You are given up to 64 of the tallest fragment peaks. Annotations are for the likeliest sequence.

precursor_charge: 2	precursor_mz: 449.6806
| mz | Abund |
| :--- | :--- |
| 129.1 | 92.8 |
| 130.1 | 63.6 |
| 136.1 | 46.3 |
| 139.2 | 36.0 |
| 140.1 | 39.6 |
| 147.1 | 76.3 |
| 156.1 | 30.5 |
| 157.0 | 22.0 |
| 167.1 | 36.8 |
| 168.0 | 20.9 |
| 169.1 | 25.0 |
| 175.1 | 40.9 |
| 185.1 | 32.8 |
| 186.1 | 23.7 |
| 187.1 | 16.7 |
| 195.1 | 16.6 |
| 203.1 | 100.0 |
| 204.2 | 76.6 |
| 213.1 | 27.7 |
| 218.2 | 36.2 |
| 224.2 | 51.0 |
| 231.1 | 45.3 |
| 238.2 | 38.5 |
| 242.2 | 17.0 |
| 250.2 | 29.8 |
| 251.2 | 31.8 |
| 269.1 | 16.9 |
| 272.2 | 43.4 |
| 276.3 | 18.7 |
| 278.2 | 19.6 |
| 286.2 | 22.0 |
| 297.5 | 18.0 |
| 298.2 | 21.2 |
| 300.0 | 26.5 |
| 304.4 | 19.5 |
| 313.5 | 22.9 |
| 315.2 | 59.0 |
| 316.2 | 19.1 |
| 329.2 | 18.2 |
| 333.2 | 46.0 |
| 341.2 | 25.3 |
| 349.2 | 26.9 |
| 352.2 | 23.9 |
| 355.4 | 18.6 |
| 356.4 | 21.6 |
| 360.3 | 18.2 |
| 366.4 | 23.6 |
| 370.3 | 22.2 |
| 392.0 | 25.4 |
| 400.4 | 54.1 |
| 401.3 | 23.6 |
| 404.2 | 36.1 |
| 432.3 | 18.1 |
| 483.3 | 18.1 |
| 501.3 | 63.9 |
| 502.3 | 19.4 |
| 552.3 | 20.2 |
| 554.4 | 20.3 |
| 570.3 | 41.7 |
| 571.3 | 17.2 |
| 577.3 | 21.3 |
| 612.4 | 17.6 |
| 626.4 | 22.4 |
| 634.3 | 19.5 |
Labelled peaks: 147.1 y(1)+ +K | 204.2 y(2)+ +G | 333.2 y(3)+ +E | 404.2 y(4)+ +A | 501.3 y(5)+ +P | 251.2 y(5)++ | 231.1 b(2)+ +TE | 129.1 y(1)-H2O+ | 483.3 y(5)-H2O+ | 570.3 y(6)-H3PO4+ | 213.1 b(2)-H2O+ | 300.0 b(3)-H3PO4+ | 203.1 a(2)+ | 400.4 precursor-H3PO4++ | 502.3 y(5)+ M+1 | 571.3 y(6)-H3PO4+ M+1
Best candidate: TES(+79.97)PAEGK, 90% / T(+79.97)ESPAEGK, 5%
Modifications: phosphorylation on S3 | Share of listed intensity explained: 37% | Bonds covered: 6 of 7 | Taxon: Mus musculus | Measured neutral mass: 897.347 Da | Order taken from the database: T1-E2

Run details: The origin of the sample is Mus musculus. Spectra from Orbitrap Fusion Lumos. The fragment scans are low resolution (about ±0.5 m/z).